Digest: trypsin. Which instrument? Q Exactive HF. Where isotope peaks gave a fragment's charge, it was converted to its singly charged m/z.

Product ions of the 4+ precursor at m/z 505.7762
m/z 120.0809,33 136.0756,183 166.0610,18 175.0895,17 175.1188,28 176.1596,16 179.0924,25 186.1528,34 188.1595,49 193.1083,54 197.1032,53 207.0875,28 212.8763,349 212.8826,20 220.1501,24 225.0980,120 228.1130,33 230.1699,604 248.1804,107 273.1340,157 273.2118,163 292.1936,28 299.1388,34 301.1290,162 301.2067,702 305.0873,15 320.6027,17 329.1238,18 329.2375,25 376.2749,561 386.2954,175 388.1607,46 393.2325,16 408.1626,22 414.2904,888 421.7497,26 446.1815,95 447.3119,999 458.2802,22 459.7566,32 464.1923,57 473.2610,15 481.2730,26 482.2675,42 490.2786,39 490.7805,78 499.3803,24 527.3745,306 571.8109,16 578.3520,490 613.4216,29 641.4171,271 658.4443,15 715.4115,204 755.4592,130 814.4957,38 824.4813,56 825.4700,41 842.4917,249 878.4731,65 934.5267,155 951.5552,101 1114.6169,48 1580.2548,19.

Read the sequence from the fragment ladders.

The precursor m/z of 505.7762 at charge 4+ translates to a neutral mass of 2019.076 Da.

Starting from water plus a proton (19.018), the y series reads from the C-terminus:
y1 376.2749: +357.2571 = K(+229.16)
y2 447.3119: +71.0370 = A
y3 578.3520: +131.0401 = M
y4 715.4115: +137.0595 = H
y5 878.4731: +163.0616 = Y
How far from the last y ion to MH+? 1141.61 = a stretch of undetermined residues

Beginning at a proton (1.007), read the b ions from the N-terminus:
b1 301.2067: +300.1994 = A with the terminal +229.16
b2 414.2904: +113.0837 = L/I
b3 527.3745: +113.0841 = L/I
b4 641.4171: +114.0426 = N
b5 755.4592: +114.0421 = N
b6 842.4917: +87.0325 = S

Between the cleavages of b 842.4917 and y 878.4731, by the precursor mass: 300.13 = a gap, perhaps H + Y, or N + W

From these steps alone: (+229.16)-ALLNNS{300.13}YHMAK(+229.16). Read L as L or I.

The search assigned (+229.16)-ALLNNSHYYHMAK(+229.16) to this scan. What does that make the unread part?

300.13 Da is HY, whose residues add up to 300.122.
The peptide's calculated mass is 2019.077 Da.

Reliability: 99%
Matched peaks:
y1: 376.2749
y2: 447.3119
y3: 578.3520
y4: 715.4115
y5: 878.4731
b1: 301.2067
b2: 414.2904
b3: 527.3745
b4: 641.4171
b5: 755.4592
b6: 842.4917
b7++: 490.2786
b8++: 571.8109
b6-H2O: 824.4813
b6-NH3: 825.4700
b7-H2O++: 481.2730
a1: 273.2118
a2: 386.2954
a3: 499.3803
a4: 613.4216
a6: 814.4957
SH-CO internal: 197.1032
SH-H2O internal: 207.0875
SH internal: 225.0980
HY-CO internal: 273.1340
HY internal: 301.1290
SHY internal: 388.1607
HYY internal: 464.1923
immonium Y: 136.0756
whole tag: 230.1699